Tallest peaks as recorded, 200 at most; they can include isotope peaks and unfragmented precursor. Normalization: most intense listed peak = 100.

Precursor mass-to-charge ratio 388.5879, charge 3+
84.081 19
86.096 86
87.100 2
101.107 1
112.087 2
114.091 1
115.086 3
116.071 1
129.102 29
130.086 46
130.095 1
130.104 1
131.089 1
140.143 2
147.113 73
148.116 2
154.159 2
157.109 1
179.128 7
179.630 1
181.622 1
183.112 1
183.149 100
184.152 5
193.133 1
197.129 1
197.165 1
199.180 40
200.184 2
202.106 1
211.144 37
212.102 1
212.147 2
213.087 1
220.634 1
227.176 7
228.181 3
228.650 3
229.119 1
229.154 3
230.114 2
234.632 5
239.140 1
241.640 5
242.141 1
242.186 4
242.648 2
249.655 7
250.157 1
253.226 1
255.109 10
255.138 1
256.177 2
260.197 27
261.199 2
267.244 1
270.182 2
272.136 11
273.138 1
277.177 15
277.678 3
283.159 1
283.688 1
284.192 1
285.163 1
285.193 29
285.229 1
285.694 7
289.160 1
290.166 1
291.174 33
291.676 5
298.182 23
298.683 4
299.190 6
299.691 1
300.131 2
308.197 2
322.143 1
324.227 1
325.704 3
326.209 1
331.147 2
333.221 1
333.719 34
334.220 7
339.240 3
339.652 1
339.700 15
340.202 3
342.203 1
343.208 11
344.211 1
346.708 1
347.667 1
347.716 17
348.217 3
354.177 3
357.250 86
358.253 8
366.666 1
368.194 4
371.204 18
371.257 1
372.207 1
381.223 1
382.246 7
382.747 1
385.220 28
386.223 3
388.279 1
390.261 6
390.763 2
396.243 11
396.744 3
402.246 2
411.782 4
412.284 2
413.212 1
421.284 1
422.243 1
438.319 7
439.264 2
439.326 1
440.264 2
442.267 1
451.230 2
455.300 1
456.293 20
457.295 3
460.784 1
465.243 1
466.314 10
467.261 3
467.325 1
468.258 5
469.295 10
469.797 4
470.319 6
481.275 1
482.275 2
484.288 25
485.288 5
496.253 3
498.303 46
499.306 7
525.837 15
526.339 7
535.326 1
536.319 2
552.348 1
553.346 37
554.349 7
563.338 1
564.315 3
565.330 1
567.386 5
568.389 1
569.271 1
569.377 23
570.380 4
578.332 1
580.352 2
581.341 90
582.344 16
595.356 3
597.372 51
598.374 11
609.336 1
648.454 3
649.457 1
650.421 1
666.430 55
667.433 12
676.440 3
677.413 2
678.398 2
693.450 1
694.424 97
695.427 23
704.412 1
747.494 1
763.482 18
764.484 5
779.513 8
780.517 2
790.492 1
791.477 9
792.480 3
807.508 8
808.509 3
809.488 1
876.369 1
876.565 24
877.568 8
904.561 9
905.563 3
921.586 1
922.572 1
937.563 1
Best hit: LLDRVPIPIK [almost certain, 99%]
Precursor mass error: -1.6 ppm
Share of listed intensity explained: 68%
Bond coverage: 9 of 9
Fragment assignments: 147.113 -> y1, 260.197 -> y2, 357.250 -> y3, 179.128 -> y3 2+, 567.386 -> y5, 411.782 -> y7 2+, 469.295 -> y8 2+, 525.837 -> y9 2+, 227.176 -> b2, 342.203 -> b3, 498.303 -> b4, 249.655 -> b4 2+, 597.372 -> b5, 299.190 -> b5 2+, 694.424 -> b6, 347.716 -> b6 2+, 807.508 -> b7, 904.561 -> b8, 129.102 -> y1-H2O, 130.086 -> y1-NH3, 242.186 -> y2-H2O, 339.240 -> y3-H2O, 460.784 -> y8-NH3 2+, 481.275 -> b4-NH3, 199.180 -> a2, 569.377 -> a5, 666.430 -> a6, 779.513 -> a7, 876.565 -> a8, 183.149 -> internal PI-CO, 197.129 -> internal VP, 211.144 -> internal PI, 228.181 -> internal RV-CO, 229.119 -> internal LD, 256.177 -> internal RV, 272.136 -> internal DR, 308.197 -> internal PIP, 324.227 -> internal IPI, 371.204 -> internal DRV, 385.220 -> internal LDR, 421.284 -> internal PIPI, 466.314 -> internal RVPI, 468.258 -> internal DRVP, 484.288 -> internal LDRV, 84.081 -> immonium K-NH3, 86.096 -> immonium L/I, 101.107 -> immonium K, 112.087 -> immonium R-NH3, 87.100 -> immonium L/I isotope, 130.104 -> y1-H2O isotope, 131.089 -> y1-NH3 isotope, 148.116 -> y1 isotope, 179.630 -> y3 2+ isotope, 184.152 -> internal PI-CO isotope, 200.184 -> a2 isotope, 212.147 -> internal PI isotope, 250.157 -> b4 2+ isotope, 261.199 -> y2 isotope, 273.138 -> internal DR isotope, 299.691 -> b5 2+ isotope, 348.217 -> b6 2+ isotope, 358.253 -> y3 isotope, 372.207 -> internal DRV isotope, 386.223 -> internal LDR isotope, 412.284 -> y7 2+ isotope, 469.797 -> y8 2+ isotope, 485.288 -> internal LDRV isotope, 499.306 -> b4 isotope, 526.339 -> y9 2+ isotope, 568.389 -> y5 isotope, 570.380 -> a5 isotope, 598.374 -> b5 isotope, 667.433 -> a6 isotope, 695.427 -> b6 isotope, 780.517 -> a7 isotope, 808.509 -> b7 isotope, 877.568 -> a8 isotope, 905.563 -> b8 isotope

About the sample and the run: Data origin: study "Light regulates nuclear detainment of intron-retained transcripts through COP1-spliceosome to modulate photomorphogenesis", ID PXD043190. Sample: Arabidopsis thaliana. The digestion used trypsin. Tandem mass spectra were obtained on Orbitrap Fusion by means of HCD fragmentation.